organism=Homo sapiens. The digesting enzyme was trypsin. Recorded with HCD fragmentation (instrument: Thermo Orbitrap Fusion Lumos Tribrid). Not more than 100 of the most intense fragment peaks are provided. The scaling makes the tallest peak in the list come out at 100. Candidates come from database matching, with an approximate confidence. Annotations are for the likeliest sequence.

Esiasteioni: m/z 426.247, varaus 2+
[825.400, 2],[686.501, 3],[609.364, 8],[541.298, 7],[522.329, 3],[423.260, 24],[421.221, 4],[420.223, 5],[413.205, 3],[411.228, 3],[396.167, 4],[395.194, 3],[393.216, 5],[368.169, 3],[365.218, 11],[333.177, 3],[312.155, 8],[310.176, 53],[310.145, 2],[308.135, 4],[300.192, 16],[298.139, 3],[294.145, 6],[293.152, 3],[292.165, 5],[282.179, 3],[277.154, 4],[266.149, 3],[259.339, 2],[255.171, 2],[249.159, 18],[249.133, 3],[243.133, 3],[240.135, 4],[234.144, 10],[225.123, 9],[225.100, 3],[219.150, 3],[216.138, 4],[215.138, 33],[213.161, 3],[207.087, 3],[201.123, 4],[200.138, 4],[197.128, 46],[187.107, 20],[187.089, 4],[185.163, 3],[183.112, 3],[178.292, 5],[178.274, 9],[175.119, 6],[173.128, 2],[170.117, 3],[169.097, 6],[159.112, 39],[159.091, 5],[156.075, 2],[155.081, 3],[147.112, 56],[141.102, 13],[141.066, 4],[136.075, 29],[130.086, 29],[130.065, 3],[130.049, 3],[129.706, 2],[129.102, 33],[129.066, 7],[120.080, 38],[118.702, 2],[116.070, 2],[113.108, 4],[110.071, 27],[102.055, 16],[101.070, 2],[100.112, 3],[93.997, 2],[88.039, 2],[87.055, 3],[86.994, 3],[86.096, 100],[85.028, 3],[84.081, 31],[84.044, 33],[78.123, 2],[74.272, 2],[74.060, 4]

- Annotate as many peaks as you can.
  y_1 +K = 147.11; y_2 +Y = 310.18; y_3 +L = 423.26; y_4 +V = 522.33; y_5 +S = 609.36; b_2 +EL = 243.13; y_1-H2O = 129.10; y_1-NH3 = 130.09; y_2-H2O = 292.17; y_2-NH3 = 293.15; b_2-H2O = 225.12; b_3-H2O = 312.16; b_4-H2O = 411.23; a_1 = 102.06; a_2 = 215.14; SV-CO internal = 159.11; SV-H2O internal = 169.10; LS-CO internal = 173.13; LS-H2O internal = 183.11; VL-CO internal = 185.16; SV internal = 187.11; LS internal = 201.12; VL internal = 213.16; LY-CO internal = 249.16; LY internal = 277.15; LSV-H2O internal = 282.18; LSV internal = 300.19; imm(E-H2O) = 84.04; imm(K-NH3) = 84.08; imm(L/I) = 86.10; imm(Y) = 136.08

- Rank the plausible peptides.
  ELSVLYK (99%)